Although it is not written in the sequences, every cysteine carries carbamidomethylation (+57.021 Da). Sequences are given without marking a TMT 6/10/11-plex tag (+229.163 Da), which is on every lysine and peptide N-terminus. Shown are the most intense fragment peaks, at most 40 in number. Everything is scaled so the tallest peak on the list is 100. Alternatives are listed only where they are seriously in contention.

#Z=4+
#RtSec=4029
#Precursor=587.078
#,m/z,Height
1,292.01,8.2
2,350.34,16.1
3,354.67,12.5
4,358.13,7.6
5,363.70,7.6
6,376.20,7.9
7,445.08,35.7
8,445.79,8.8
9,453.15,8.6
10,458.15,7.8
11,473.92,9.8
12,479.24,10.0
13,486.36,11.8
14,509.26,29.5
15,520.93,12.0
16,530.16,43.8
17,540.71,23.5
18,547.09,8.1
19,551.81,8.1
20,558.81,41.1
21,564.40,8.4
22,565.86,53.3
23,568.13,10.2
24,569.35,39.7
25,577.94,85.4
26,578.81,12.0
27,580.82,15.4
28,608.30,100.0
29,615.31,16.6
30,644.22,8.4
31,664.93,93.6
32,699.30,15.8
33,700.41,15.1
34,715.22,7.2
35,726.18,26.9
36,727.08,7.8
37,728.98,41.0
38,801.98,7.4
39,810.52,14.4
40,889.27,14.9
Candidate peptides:
* GAPISAYQIVVEQLHPHRT	almost certain
PTMs: only the fixed ones
Molecular formula: C103[13C]4H170N29[15N]O29
Calculated monoisotopic mass: 2344.2855 Da
Cleavages seen: 7 of 18
Cleavage: one end was not made by the enzyme
Marked peaks:
m/z 358.13: b2
m/z 363.70: b6^2
m/z 445.08: b7^2 or y7^2
m/z 486.36: y12^3
m/z 509.26: y8^2 or b8^2
m/z 540.71: y13^3
m/z 558.81: y9^2
m/z 564.40: y14^3
m/z 565.86: b9^2
m/z 568.13: b4
m/z 608.30: y10^2
m/z 615.31: b10^2
m/z 664.93: y11^2 or b11^2
m/z 726.18: b6
m/z 727.08: b6 M+1
m/z 728.98: y12^2
m/z 810.52: y13^2
m/z 889.27: b7 or y15^2

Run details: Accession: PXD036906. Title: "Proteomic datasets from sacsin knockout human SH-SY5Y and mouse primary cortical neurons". The sample comes from Mus musculus. Digestion of the proteins employed trypsin. How were the ions fragmented? By CID. Fragments were measured at unit resolution, so match them within 0.5 m/z.